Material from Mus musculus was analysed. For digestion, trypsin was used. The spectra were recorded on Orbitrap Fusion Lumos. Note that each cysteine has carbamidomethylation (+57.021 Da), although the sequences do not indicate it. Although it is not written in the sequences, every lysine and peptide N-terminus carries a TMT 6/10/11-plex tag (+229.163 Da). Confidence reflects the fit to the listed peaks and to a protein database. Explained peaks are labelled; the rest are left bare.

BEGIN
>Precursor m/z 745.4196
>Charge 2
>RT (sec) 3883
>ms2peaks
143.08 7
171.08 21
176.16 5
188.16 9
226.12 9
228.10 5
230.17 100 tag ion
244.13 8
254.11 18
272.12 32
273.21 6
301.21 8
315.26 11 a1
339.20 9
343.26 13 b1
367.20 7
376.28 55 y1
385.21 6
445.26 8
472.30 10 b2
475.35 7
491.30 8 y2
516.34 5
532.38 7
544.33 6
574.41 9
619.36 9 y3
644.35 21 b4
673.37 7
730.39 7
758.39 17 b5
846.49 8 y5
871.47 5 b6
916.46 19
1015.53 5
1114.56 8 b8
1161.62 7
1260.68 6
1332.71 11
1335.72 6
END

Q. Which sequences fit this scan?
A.
- LEGDNIQDK (firm)
Probably mixed in: ASGVEGADVVK (2+), giving b3 445.26, y2 475.35, b4 544.33, y3 574.41, b5 673.37, b6 730.39, b8 916.46, b9 1015.53